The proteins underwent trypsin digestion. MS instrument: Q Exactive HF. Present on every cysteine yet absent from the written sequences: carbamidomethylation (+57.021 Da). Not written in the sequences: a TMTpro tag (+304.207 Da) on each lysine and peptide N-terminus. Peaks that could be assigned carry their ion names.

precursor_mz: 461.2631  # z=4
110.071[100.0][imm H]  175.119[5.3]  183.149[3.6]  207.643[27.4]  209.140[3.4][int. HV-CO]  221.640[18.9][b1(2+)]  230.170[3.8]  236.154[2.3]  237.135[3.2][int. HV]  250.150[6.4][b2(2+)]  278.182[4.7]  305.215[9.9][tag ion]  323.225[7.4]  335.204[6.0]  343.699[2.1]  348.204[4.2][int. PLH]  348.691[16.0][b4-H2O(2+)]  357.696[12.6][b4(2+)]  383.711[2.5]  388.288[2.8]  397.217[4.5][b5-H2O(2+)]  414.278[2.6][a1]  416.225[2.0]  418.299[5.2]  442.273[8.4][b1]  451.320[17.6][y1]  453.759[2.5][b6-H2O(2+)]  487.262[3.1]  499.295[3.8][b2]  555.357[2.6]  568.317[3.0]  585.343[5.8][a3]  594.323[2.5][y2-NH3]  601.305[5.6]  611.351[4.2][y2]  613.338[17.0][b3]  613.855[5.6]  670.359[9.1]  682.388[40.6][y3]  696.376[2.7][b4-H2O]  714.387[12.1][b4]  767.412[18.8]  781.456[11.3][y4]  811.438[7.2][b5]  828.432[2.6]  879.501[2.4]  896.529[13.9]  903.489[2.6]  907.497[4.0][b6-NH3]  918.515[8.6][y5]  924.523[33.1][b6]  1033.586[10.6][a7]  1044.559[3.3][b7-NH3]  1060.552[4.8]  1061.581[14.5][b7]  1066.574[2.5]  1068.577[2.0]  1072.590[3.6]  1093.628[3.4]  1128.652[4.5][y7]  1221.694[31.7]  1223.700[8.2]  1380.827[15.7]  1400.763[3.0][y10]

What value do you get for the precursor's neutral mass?
1841.023 Da, found by subtracting 1.00728 from the m/z and multiplying the difference by 4.

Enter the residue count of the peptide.
It contains 11 residues.

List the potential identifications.
HGNTPLHVACK
Assignment confidence: 99%
Probable co-eluting peptide: LHNLNAGPSR (3+, m/z 461.60): 175.119 = y1; 416.225 = y4; 487.262 = y5; 555.357 = b2; 601.305 = y6; 828.432 = y8; 896.529 = b5